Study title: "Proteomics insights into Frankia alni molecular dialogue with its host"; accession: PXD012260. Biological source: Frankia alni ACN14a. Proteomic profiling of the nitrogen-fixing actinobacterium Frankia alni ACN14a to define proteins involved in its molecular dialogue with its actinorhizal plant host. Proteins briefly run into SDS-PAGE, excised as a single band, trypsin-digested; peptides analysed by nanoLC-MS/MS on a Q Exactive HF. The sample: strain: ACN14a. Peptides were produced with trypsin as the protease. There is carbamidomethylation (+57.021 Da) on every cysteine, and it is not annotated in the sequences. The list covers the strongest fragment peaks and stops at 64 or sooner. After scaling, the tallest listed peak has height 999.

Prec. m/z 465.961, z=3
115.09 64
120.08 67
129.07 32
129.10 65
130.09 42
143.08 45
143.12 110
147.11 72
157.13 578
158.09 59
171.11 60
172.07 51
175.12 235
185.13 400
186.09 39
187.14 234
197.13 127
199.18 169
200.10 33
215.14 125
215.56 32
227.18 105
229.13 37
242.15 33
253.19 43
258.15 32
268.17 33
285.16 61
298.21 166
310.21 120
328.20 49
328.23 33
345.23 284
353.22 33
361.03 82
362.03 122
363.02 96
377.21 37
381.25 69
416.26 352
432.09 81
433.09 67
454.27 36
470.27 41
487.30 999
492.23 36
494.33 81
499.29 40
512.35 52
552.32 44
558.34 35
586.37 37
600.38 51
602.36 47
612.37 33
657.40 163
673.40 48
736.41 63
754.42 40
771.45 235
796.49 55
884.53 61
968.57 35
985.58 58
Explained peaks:
  115.09 int AA-CO
  129.07 int AG
  143.08 int AA
  143.12 int GI-CO
  157.13 a2
  158.09 y1-NH3
  171.11 int GI
  172.07 int NG
  175.12 y1
  185.13 b2
  187.14 int LT-CO
  197.13 int LT-H2O
  199.18 int LL-CO
  200.10 int AAG
  215.14 int LT
  227.18 int LL
  242.15 int GIA
  285.16 int ING
  298.21 b3
  328.20 y3-NH3
  345.23 y3
  416.26 y4
  470.27 y5-NH3
  487.30 y5
  494.33 b5-H2O
  512.35 b5
  600.38 y6
  657.40 y7
  754.42 y8-NH3
  771.45 y8
  796.49 b8
  884.53 y9
  985.58 y10
Call: ALLLTINGIAAGLR
Reliability: 0.99
Theoretical neutral mass: 1394.8609 Da; Matched intensity: 76%; Bonds covered: 11 of 13; Organism: Frankia alni